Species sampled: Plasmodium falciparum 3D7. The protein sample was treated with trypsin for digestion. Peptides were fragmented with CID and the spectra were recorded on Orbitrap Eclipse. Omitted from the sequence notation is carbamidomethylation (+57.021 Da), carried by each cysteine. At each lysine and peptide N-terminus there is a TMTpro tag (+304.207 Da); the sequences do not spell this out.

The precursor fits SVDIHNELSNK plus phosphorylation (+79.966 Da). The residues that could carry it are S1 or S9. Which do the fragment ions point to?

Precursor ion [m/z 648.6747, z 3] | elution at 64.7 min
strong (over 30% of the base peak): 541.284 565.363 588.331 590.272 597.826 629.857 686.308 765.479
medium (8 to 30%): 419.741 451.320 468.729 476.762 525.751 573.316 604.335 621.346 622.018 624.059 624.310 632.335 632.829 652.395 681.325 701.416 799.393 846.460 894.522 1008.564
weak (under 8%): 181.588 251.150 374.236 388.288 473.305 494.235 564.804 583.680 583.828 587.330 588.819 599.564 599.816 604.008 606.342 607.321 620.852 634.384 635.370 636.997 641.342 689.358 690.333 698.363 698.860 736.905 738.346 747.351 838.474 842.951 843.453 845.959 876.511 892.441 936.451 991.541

When tested against b(7)++ at 590.272, y(8)++ at 629.857 and b(3) at 686.308, the placement at S1 holds and the placement at S9 does not. Position of the modification: S1. Written out: S[Phospho]VDIHNELSNK.

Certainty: 99%
Ion assignments:
251.15 int. IH
374.24 y(4)-H2O++
419.74 b(5)-H3PO4++
451.32 y(1)
468.73 b(5)++
473.31 b(2)-H3PO4
476.76 b(6)-H3PO4++
494.24 int. IHNE
525.75 b(6)++
541.28 b(7)-H3PO4++
564.80 y(7)-NH3++
565.36 y(2)
573.32 y(7)++
588.33 b(3)-H3PO4
590.27 b(7)++
597.83 b(8)-H3PO4++
620.85 y(8)-H2O++
621.35 y(8)-NH3++
629.86 y(8)++
634.38 y(3)-H2O
635.37 y(3)-NH3
641.34 b(9)-H3PO4++
652.40 y(3)
681.33 b(9)-H2O++
686.31 b(3)
690.33 b(9)++
698.36 b(10)-H3PO4++
698.86 b(10)-H3PO4++ iso1
701.42 b(4)-H3PO4
736.91 y(10)++
738.35 b(10)-H2O++
747.35 b(10)++
765.48 y(4)
799.39 b(4)
838.47 b(5)-H3PO4
876.51 y(5)-H2O
894.52 y(5)
936.45 b(5)
991.54 y(6)-NH3
1008.56 y(6)